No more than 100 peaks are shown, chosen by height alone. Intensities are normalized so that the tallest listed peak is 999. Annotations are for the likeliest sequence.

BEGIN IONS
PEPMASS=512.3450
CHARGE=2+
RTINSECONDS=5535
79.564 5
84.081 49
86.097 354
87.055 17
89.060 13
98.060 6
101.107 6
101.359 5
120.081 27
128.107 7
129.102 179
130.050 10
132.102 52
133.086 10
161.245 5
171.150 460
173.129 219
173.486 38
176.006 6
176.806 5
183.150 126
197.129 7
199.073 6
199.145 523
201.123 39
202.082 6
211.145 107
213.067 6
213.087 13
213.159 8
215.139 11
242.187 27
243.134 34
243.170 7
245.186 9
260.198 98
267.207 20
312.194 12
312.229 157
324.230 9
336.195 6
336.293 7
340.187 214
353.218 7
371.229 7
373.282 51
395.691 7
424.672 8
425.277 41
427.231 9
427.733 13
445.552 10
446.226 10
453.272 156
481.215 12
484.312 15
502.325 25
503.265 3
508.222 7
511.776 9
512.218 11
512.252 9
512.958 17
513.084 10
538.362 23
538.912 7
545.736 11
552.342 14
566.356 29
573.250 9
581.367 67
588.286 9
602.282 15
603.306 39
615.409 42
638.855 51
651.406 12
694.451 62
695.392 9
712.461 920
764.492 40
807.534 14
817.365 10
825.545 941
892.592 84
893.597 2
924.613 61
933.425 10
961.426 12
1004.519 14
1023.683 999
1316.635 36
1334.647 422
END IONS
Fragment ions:
y1+ +L 132.102
y2+ +K 260.198
y3+ +L 373.282
y4+ +E 502.325
y5+ +L 615.409
y6+ +P 712.461
y7+ +L 825.545
y8+ +V 924.613
b2+ +VV 199.145
b3+ +L 312.229
b6+ +PLE 651.406
b7+ +L 764.492
b8+ +K 892.592
y2-H2O+ 242.187
y2-NH3+ 243.170
y4-H2O+ 484.312
y6-H2O+ 694.451
y7-H2O+ 807.534
a2+ 171.150
prec+ 1023.683
int. LP-CO 183.150
int. LP 211.145
int. VL 213.159
int. LE-CO 215.139
int. LE 243.134
int. LPL 324.230
int. PLE 340.187
int. ELK-H2O 353.218
int. ELK 371.229
int. LPLE 453.272
int. PLELK 581.367
imm. K-NH3 84.081
imm. L/I 86.097
imm. K 101.107
b8+ M+1 893.597
Best match: VVLPLELKL (very strong)
Formula: C50H90N10O12
Matched intensity: 78%
From protein: F-box only protein 7 (FBXO7, Q9Y3I1)
Protein positions: 333-341
Organism: Homo sapiens

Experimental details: Taxon: Homo sapiens. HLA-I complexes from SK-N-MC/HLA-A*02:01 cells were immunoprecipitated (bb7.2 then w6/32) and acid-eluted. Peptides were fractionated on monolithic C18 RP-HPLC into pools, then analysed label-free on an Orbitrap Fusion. Sample conditions: run type: fraction series; strain: SK-N-MC expressing HLA-A*02:01; material: cells; health: Ewing sarcoma; treatment: untreated; extract: HLA class I peptides (bb7.2 immunoprecipitation); fraction: 2. Undigested sample; no protease applied. The instrument used was Orbitrap Fusion.